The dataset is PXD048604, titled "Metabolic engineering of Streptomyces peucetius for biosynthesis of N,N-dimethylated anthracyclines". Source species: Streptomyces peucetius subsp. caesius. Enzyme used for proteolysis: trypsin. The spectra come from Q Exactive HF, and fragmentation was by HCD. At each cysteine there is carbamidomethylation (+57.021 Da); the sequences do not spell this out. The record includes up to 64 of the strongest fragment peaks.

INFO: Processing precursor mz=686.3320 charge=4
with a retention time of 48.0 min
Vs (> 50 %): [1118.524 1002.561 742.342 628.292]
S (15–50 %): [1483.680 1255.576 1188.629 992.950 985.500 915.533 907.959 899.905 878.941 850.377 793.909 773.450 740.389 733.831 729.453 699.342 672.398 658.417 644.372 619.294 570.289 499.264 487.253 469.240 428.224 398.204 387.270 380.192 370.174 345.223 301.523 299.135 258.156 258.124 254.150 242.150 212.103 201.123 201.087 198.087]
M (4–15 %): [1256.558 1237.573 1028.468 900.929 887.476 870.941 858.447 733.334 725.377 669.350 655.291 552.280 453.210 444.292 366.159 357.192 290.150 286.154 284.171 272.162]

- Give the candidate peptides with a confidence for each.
  VTASGATVAWVTDPMHGNTFEAASGHK
Probability correct: 99%

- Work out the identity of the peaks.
  201.087 int(EA), 201.123 b(2), 254.150 b(3)-H2O, 258.124 int(AW), 272.162 b(3), 284.171 y(2), 286.154 int(WV), 357.192 int(VAW), 366.159 int(PMH), 398.204 b(5)-H2O, 428.224 y(4), 469.240 b(6)-H2O, 487.253 b(6), 499.264 y(5), 552.280 y(6)-H2O, 570.289 y(6), 619.294 y(12)-H2O++, 628.292 y(12)++, 669.350 b(8)-H2O, 699.342 y(7), 733.334 y(14)-H2O++, 733.831 y(14)-NH3++, 740.389 b(9)-H2O, 742.342 y(14)++, 850.377 y(16)++, 899.905 y(17)++, 992.950 y(18)++, 1028.468 y(19)++, 1118.524 y(11), 1237.573 y(12)-H2O, 1255.576 y(12), 1483.680 y(14)

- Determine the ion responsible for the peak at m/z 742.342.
  The peak at m/z 742.342 is y(14)++: the last 14 residues (PMHGNTFEAASGHK), charge 2+.

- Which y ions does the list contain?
  y2, y4, y5, y6, y7, y11, y12, y14, y16, y17, y18 and y19.

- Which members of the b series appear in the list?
  b2, b3 and b6.